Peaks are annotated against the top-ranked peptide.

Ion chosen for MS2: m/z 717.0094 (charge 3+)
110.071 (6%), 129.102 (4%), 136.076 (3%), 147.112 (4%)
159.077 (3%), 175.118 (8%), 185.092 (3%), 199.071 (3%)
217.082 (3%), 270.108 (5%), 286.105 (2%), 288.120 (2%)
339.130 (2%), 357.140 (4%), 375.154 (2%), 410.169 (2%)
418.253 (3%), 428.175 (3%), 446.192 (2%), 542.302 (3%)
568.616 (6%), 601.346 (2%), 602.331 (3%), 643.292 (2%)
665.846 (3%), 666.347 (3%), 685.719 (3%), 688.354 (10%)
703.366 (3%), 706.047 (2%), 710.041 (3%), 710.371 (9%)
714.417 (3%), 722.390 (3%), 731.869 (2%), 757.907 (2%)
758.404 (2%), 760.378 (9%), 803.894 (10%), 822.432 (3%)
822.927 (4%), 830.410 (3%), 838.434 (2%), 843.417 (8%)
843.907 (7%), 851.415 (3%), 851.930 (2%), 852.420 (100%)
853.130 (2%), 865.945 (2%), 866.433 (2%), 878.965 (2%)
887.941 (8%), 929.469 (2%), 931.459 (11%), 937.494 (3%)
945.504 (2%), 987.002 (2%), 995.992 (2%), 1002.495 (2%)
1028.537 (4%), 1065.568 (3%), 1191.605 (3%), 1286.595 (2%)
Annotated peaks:
- 175.118: y_1
- 418.253: y_3
- 1191.605: y_10
- 688.354: y_12^2+
- 731.869: y_13^2+
- 760.378: y_14^2+
- 803.894: y_15^2+
- 852.420: y_16^2+
- 887.941: y_17^2+
- 931.459: y_18^2+
- 995.992: y_19^2+
- 159.077: b_2
- 288.120: b_3
- 375.154: b_4
- 446.192: b_5
- 1002.495: y_8-NH3
- 843.417: y_16-H2O^2+
- 843.907: y_16-NH3^2+
- 270.108: b_3-H2O
- 357.140: b_4-H2O
- 428.175: b_5-H2O
- 185.092: internal-PS
- 199.071: internal-SE-H2O
- 217.082: internal-SE
Putative peptide: ASESAPSGSPSATPLEFDSRR
Estimated probability: 0.99
Lower-ranked matches: none
Modifications: none | Mass error: -0.9 ppm | Explained intensity: 64% | Backbone bonds with an ion: 11 of 20

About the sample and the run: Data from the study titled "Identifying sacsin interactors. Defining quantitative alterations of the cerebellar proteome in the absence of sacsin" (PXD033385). Species in the dataset: Homo sapiens and Mus musculus. Recorded for this sample: strain: C57BL/6; material: cerebellum; genotype: Sacs knockout; extract: whole tissue lysate (8 M urea); method: Orbitrap Exploris 480. Protein cleavage by trypsin. Fragmentation was carried out by HCD.